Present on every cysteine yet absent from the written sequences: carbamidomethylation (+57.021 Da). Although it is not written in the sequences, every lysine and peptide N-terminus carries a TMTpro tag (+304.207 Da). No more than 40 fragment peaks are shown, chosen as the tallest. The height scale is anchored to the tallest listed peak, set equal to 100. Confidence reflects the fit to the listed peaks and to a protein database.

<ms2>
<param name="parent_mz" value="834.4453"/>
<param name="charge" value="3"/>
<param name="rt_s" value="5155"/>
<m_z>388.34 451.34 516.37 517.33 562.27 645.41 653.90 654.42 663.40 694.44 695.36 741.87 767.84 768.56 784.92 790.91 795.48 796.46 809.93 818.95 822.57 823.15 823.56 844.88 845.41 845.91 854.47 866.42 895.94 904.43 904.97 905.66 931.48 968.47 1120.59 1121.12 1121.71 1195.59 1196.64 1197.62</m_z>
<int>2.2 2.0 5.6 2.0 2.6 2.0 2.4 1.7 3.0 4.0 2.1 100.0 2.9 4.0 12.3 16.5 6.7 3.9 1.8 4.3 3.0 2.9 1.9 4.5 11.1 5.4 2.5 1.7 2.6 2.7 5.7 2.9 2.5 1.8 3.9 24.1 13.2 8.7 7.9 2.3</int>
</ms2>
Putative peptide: LSFGLEDEPLETATKEN (probable, 90%)
PTMs: only the fixed ones | Explained intensity: 27% | Bond coverage: 6 of 16 | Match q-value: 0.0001 | Taxon: Homo sapiens | Measured neutral mass: 2500.314 Da | Residues whose order the peaks leave open: L1-L5, E6-E8, P9-T12, E16-N17
What each peak is: y9++ (653.90) | y3+ (694.44) | y3+ M+1 (695.36) | y4+ (795.48) | y4+ M+1 (796.46) | b5+ (822.57) | b13-H2O++ or b13-NH3++ (845.41) | y5+ (866.42) | b14++ (904.43) | b15++ (1121.12) | b8+ (1195.59) | b8+ M+1 (1196.64)

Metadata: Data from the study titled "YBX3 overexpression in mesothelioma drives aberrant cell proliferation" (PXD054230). organism=Homo sapiens. Sample details: material: cultured cells; mixed conditions: mesothelioma patient-derived cell lines 7T, 8T, 13T and healthy primary control cells. Proteins were digested with trypsin. Tandem mass spectra were obtained on Orbitrap Fusion Lumos by means of CID fragmentation. Fragments were measured at unit resolution, so match them within 0.5 m/z.